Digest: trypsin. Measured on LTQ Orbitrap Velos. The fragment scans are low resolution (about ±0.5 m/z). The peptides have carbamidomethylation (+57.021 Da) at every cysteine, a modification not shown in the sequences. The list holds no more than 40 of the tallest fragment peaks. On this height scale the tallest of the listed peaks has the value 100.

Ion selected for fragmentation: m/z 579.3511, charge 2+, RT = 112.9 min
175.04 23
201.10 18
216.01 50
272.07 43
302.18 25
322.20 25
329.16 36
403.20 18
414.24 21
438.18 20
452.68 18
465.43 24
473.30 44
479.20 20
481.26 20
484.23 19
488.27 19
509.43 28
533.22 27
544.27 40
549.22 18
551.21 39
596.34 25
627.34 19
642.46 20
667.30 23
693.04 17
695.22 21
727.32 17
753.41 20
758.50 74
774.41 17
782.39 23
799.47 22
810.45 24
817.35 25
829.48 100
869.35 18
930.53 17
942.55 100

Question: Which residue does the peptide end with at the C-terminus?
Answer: K, lysine.

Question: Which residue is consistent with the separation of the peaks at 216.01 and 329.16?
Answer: That is a gap of 113.15, so it matches leucine or isoleucine (L/I) (residue mass 113.08).

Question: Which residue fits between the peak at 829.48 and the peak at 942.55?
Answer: The interval measures 113.07 and matches leucine or isoleucine (L/I), residue mass 113.08.

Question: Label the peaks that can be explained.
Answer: 473.30 (y5) | 544.27 (y6) | 758.50 (y8) | 829.48 (y9) | 942.55 (y10) | 216.01 (b2) | 329.16 (b3) | 869.35 (b9) | 201.10 (y2-NH3) | 484.23 (b5-NH3) | 596.34 (b6-H2O) | 667.30 (b7-H2O)

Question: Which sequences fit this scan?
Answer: SQLATIALAAAK (high, 99%)